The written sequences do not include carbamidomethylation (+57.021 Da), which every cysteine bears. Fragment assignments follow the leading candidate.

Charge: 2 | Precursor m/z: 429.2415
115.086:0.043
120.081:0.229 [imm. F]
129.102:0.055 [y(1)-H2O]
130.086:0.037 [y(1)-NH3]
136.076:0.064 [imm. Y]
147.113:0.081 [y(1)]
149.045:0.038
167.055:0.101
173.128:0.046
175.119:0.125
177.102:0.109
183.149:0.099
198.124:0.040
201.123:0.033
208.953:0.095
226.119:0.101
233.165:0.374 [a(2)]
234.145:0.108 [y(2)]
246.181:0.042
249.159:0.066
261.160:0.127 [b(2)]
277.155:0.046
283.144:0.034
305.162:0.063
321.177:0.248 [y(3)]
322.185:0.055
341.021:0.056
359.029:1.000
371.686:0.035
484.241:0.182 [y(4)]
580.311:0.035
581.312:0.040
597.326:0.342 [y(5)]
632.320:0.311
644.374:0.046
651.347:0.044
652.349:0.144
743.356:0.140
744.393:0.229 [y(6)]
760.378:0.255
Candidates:
#1 LFLYSSK (0.99)
Modifications: none
Formula: C42H64N8O11
Calculated monoisotopic mass: 856.4695 Da
Bond coverage: 6 of 6
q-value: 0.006
Species: Caenorhabditis elegans
Order taken from the database: none

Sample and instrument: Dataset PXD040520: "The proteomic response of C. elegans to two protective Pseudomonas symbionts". The sample comes from Caenorhabditis elegans. Recorded for this sample: material: whole body; genotype: wild type; treatment: Escherichia coli OP50 (control); time: 12 h post L4 (young adult); medium: peptone-free medium plates. The proteins had been digested by trypsin. The fragmentation method was HCD, and the measurements were made on Orbitrap Fusion Lumos.